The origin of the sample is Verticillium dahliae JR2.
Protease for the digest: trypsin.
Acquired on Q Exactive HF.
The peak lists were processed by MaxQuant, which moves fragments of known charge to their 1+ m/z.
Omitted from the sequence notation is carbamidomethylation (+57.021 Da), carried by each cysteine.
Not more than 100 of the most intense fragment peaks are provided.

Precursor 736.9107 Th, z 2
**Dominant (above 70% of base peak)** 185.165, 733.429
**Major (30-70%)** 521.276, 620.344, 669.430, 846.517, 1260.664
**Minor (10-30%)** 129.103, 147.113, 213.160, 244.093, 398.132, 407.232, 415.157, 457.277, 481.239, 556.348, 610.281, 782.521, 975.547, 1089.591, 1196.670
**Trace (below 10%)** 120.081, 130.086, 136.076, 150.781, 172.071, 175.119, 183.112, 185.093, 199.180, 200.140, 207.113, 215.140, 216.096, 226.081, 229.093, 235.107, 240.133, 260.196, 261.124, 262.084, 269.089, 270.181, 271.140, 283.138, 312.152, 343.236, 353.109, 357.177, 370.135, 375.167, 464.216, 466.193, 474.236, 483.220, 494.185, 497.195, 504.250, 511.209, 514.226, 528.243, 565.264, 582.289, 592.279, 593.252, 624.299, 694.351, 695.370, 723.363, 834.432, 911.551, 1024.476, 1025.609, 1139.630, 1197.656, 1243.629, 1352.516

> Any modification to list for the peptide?
Affirmative: oxidation on M11.

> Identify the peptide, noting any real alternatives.
LVGNNEILVNM[+15.9949]IK
Reliability: near certain, 99%

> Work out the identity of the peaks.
{"a2": 185.17, "y6": 733.43, "y4": 521.28, "y11": 1260.66, "y5": 620.34, "y7": 846.52, "y6-64": 669.43, "b2": 213.16, "y11-64": 1196.67, "y5-64": 556.35, "y1-18": 129.10, "y8": 975.55, "y4-64": 457.28, "y3": 407.23, "b6-17": 610.28, "b5-17": 481.24, "internal GNNE": 415.16, "y1": 147.11, "y9": 1089.59, "internal NE": 244.09, "y2": 260.20, "b3": 270.18, "internal GN": 172.07, "b7-17": 723.36, "internal LVNM[+15.9949]": 474.24, "internal NE-28": 216.10, "y8-64": 911.55, "y1-17": 130.09, "y4-17": 504.25, "y11-17": 1243.63, "internal VGN": 271.14, "internal NM[+15.9949]": 262.08, "internal NE-18": 226.08, "internal NEI": 357.18, "internal NN": 229.09, "y3-64": 343.24}

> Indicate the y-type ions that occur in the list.
y1, y2, y3, y4, y5, y6, y7, y8, y9 and y11.

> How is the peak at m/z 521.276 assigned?
You are looking at y4 at m/z 521.276, which corresponds to the last 4 residues (NMIK), charge 1+.

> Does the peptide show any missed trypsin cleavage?
No site was missed.